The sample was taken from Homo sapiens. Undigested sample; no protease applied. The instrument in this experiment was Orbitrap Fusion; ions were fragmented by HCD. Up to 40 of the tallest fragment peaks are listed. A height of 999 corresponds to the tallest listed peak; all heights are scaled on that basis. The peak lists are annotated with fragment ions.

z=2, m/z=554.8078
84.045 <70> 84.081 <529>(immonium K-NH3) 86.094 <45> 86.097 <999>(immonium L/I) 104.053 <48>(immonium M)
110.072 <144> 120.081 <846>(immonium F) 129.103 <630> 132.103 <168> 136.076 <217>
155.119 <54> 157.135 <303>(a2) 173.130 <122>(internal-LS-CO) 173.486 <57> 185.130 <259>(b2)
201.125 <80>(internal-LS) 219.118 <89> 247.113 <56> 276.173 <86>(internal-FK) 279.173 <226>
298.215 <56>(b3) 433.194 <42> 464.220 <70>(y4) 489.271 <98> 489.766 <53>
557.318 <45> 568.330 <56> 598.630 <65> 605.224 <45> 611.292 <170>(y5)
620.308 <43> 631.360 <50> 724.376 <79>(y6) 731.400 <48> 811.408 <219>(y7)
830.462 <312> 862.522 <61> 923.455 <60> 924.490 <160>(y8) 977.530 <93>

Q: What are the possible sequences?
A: ALLSIFKMDA
How sure: 99%

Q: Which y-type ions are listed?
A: y4, y5, y6, y7 and y8.

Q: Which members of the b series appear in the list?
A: b2 and b3.

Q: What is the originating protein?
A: Apoptosis inhibitor 5 (API5, Q9BZZ5), residues 120 to 129.

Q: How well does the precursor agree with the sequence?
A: The error is +1.1 ppm, given a calculated m/z of 554.8072.